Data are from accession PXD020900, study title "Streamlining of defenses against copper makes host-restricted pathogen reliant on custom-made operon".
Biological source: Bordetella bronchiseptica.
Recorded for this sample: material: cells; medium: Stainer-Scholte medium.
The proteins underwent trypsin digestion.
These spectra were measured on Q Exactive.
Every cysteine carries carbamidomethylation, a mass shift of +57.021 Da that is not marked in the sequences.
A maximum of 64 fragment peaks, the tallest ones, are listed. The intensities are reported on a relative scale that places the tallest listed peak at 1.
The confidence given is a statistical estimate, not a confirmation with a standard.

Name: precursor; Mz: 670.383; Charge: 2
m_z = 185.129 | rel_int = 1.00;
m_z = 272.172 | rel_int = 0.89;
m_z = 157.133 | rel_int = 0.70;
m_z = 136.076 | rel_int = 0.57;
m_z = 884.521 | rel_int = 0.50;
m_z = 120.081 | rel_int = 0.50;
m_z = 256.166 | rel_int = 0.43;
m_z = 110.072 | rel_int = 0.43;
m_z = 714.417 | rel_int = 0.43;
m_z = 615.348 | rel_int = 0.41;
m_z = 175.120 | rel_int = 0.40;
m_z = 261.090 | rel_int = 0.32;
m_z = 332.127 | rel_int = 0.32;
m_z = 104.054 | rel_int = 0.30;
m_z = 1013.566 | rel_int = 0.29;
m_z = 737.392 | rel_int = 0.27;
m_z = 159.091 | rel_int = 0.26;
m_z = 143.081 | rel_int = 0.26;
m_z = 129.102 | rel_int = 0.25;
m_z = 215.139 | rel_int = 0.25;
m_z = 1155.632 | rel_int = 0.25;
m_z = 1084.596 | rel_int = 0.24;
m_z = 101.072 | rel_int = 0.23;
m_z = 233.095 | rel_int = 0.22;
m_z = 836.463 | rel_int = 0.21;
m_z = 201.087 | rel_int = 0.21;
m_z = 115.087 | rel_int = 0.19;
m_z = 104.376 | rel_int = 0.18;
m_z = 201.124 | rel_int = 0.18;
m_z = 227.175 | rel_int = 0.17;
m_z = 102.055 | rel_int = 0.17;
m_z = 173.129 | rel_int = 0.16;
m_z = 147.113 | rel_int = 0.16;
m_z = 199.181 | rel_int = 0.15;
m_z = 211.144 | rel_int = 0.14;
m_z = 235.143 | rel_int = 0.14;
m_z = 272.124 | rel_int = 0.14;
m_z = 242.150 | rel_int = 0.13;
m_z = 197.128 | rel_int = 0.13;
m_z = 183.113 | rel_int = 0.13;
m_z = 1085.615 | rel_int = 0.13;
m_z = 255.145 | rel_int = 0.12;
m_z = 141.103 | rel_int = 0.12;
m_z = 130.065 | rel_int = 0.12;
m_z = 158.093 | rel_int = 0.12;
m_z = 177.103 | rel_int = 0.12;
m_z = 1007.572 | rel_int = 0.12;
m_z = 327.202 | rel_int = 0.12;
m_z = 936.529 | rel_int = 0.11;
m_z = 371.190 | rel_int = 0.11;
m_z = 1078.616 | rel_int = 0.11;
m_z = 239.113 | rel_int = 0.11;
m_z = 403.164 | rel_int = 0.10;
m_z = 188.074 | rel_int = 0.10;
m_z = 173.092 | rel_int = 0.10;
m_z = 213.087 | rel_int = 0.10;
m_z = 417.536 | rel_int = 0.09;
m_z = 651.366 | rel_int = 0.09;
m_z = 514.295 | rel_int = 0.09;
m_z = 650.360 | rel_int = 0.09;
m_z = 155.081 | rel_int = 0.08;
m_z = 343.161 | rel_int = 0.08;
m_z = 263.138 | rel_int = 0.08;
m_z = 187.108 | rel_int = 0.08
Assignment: ALAAEGLVTIEPR
Estimated confidence: 0.99
Mods: none
Calculated mass: 1338.7507 Da
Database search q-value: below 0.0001
Protein match: FCD domain protein (L490_4474, A0ABR4RLU5)
Species: Bordetella bronchiseptica
Precursor neutral mass: 1338.751 Da
Assignments: 175.120 y1 | 272.172 y2 | 514.295 y4 | 615.348 y5 | 714.417 y6 | 884.521 y8 | 1013.566 y9 | 1084.596 y10 | 1155.632 y11 | 185.129 b2 | 256.166 b3 | 327.202 b4 | 158.093 y1-NH3 | 255.145 y2-NH3 | 157.133 a2 | 115.087 int AA-CO | 143.081 int AA | 173.092 int AE-CO | 173.129 int VT-CO | 183.113 int VT-H2O | 197.128 int TI-H2O | 201.087 int AE | 201.124 int VT | 215.139 int TI | 272.124 int AAE | 371.190 int AEGL | 102.055 imm(E)
Further peaks fit a co-eluting peptide: MEAAVVSGIAFSR (2+), giving 261.090 b2 | 332.127 b3 | 403.164 b4 | 650.360 y6 | 737.392 y7 | 836.463 y8